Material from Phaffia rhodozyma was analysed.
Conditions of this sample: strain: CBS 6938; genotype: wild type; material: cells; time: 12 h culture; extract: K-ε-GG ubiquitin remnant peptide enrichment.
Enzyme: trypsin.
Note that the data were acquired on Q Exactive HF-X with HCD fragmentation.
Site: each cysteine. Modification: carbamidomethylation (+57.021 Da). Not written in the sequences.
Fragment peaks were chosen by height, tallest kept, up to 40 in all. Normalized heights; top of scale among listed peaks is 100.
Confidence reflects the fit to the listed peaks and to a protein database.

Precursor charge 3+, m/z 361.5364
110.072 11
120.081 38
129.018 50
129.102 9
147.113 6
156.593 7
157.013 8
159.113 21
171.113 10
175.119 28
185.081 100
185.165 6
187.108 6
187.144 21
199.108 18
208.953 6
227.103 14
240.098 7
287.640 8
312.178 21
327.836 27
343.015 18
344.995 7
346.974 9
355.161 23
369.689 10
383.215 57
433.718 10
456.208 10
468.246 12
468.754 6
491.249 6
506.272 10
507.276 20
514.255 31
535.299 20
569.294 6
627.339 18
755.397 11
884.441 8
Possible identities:
1. QIAPGQGNLGK (confidence 0.45)
2. other (confidence 0.55)
Matched peaks: 129.102 = y(1)-H2O+; 147.113 = y(1)+; 159.113 = y(3)++; 187.108 = y(2)-NH3+